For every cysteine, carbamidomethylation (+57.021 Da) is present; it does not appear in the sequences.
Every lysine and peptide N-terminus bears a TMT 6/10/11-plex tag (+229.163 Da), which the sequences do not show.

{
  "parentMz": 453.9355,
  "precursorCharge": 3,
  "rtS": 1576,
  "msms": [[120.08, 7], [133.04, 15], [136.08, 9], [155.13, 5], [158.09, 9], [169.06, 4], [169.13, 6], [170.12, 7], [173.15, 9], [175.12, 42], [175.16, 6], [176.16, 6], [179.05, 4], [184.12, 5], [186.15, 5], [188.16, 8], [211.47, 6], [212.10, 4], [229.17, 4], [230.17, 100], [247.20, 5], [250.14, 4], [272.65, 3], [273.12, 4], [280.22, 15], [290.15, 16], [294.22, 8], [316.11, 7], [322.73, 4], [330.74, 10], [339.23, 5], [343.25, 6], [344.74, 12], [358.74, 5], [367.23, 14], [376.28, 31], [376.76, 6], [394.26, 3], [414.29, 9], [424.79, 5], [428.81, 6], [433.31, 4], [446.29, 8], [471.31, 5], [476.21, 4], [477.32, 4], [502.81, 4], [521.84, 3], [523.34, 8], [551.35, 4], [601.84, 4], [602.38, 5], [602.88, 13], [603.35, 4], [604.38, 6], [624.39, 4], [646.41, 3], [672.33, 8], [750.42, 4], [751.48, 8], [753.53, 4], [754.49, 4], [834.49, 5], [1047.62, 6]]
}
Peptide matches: {"KTPVGEDR": "90%"}
Modified residues: only the fixed ones
Theoretical neutral mass: 1358.7924 Da
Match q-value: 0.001
Protein match: 182 kDa tankyrase-1-binding protein (Tnks1bp1, P58871)
Position in protein: 994-1001
Species: Mus musculus
Measured neutral mass: 1358.785 Da
Order not shown by the fragments: P3-V4
Annotated peaks: 175.12 = y1+, 290.15 = y2+, 476.21 = y4+, 672.33 = y6+, 294.22 = b1++, 344.74 = b2++, 471.31 = b5++, 158.09 = y1-NH3+, 273.12 = y2-NH3+, 230.17 = tag ion

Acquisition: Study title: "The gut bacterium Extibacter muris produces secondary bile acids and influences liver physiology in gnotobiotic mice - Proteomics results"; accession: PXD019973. Source species: Mus musculus. Sample details: material: liver. Peptides were generated by digestion with trypsin. The mass spectrometer used for acquisition was Q Exactive HF.